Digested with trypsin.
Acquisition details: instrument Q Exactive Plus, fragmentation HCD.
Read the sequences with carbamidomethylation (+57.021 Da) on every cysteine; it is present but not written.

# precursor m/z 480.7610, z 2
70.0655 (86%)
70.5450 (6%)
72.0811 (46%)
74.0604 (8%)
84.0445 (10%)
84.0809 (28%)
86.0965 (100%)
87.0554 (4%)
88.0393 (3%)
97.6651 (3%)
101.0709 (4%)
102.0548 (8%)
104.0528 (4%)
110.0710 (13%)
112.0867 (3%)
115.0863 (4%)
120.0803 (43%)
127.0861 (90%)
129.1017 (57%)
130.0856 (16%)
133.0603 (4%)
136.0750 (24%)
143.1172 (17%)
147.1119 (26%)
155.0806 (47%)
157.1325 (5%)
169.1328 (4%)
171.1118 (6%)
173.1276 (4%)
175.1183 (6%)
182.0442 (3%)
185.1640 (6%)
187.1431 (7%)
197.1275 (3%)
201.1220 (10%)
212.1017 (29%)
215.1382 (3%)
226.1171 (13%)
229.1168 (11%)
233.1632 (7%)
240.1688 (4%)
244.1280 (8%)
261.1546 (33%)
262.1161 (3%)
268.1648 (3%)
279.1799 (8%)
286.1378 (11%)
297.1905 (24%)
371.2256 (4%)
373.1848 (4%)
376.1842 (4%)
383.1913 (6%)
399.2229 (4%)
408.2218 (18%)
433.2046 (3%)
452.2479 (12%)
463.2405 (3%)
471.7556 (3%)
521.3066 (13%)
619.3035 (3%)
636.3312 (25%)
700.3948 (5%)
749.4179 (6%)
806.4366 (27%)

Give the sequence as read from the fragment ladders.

Precursor (2+) at m/z 480.7610: neutral mass 959.507 Da.

Here is the y series, read from the C-terminus and starting from water plus a proton (19.018):
y1 147.1119: +128.0941 = K
y2 261.1546: +114.0427 = N
y3 408.2218: +147.0672 = F
y4 521.3066: +113.0848 = L/I
y5 636.3312: +115.0246 = D
y6 749.4179: +113.0867 = L/I
y7 806.4366: +57.0187 = G
Subtract the last y ion from the whole peptide (MH+): 154.08 = perhaps G + P (order unknown)

b series, read from the N-terminus, beginning at a proton (1.007):
b2 155.0806: +154.0733 = perhaps G + P (order unknown)
b3 212.1017: +57.0211 = G

The steps fix <gap 154.0733>GLDLFNK, where a mass stands for residues that they leave open. Read L as L or I.

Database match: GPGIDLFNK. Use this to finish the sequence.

154.0733: GP, 154.074 by calculation
Total: 959.508 Da calculated, 959.507 Da from the precursor.

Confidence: 0.99
What each peak is: imm L/I 86.0965, a2+ 127.0861, imm P 70.0655, y1-H2O+ 129.1017, b2+ 155.0806, imm F 120.0803, y2+ 261.1546, b3+ 212.1017, imm K-NH3 84.0809, y7+ 806.4366, y1+ 147.1119, y5+ 636.3312, y3+ 408.2218, internal-GI-CO 143.1172, y1-NH3+ 130.0856, y4+ 521.3066, y8++ 452.2479, internal-ID 229.1168, internal-GID 286.1378, internal-ID-CO 201.1220, y2-NH3+ 244.1280, internal-GI 171.1118, y6+ 749.4179, internal-PGID 383.1913, imm N 87.0554, internal-GIDL 399.2229, internal-DLF 376.1842, internal-FN 262.1161, internal-PGI 268.1648, precursor-H2O++ 471.7556, imm D 88.0393, y5-NH3+ 619.3035